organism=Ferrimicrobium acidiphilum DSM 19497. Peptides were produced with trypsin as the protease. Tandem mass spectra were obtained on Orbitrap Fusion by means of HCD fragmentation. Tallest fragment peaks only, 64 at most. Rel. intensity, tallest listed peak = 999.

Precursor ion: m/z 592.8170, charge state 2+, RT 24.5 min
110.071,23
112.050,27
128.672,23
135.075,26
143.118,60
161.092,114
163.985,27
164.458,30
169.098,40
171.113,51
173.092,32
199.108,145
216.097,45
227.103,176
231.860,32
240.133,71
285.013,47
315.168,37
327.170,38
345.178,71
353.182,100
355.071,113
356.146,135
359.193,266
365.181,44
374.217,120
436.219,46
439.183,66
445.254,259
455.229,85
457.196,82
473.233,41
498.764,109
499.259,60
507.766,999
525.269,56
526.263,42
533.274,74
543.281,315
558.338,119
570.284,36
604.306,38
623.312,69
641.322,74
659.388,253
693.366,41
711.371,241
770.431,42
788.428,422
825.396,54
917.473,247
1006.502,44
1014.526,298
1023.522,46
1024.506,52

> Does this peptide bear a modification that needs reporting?
Modifications to report: none.

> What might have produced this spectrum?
{"VAPEETIAGAAR": "99%"}

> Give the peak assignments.
ion	m/z
y10^2	507.766
y8	788.428
y11^2	543.281
y10	1014.526
y5	445.254
y7	659.388
y9	917.473
PE internal	227.103
PE-CO internal	199.108
PEE internal	356.146
y4	374.217
y6	558.338
y10-H2O^2	498.764
PEET internal	457.196
a2	143.118
b2	171.113
AP internal	169.098

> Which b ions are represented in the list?
b2.

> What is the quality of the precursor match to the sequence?
The computed m/z is 592.8171; the error is therefore -0.2 ppm.

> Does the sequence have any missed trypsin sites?
The peptide contains none.